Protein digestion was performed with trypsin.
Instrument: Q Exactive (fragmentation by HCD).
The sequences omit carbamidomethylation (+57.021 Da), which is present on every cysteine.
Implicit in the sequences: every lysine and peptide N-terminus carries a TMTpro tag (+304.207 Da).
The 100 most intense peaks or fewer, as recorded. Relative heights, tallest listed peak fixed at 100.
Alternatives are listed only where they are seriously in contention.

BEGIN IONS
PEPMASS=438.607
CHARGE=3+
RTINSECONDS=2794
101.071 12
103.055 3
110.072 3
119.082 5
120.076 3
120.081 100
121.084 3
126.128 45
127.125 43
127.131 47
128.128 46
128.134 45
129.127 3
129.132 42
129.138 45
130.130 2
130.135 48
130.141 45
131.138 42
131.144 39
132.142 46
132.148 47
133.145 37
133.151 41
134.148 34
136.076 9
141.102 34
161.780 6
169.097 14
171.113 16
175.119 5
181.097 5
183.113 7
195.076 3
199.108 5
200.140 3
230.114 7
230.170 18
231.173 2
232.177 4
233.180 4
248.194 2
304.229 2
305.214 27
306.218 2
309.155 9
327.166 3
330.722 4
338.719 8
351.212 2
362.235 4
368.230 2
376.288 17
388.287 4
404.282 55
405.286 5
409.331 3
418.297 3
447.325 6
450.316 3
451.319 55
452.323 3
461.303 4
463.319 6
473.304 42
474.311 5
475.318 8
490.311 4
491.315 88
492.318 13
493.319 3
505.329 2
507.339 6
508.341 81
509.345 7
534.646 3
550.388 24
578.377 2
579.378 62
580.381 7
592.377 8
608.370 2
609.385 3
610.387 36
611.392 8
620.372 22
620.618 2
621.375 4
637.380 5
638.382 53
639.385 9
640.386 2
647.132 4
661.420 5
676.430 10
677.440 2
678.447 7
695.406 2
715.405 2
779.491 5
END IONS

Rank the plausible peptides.
1) VSFPAGK - 95%

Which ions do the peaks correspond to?
imm(F): 120.08
b2: 491.32
y2: 508.34
y3: 579.38
b1: 404.28
y1: 451.32
b3: 638.38
reporter ion: 130.14
reporter ion: 127.13
reporter ion: 132.15
reporter ion: 128.13
reporter ion: 132.14
reporter ion: 130.14
reporter ion: 129.14
reporter ion: 128.13
reporter ion: 126.13
reporter ion: 127.13
b2-H2O: 473.30
reporter ion: 131.14
reporter ion: 129.13
reporter ion: 133.15
reporter ion: 131.14
reporter ion: 133.15
a3: 610.39
int(PA-CO): 141.10
reporter ion: 134.15
intact tag: 305.21
b3-H2O: 620.37
a1: 376.29
int(PA): 169.10
b2 iso1: 492.32
y4: 676.43
b3 iso1: 639.39
a3 iso1: 611.39
y4²⁺: 338.72
y2 iso1: 509.35
y3 iso1: 580.38
a2: 463.32
b1 iso1: 405.29
b2-H2O iso1: 474.31
b3-H2O iso1: 621.38
y1 iso1: 452.32
reporter ion: 129.13
imm(F) iso1: 121.08
b2 iso2: 493.32
b3 iso2: 640.39
y4 iso1: 677.44
intact tag iso1: 306.22
reporter ion: 130.13

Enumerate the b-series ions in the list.
b1, b2 and b3.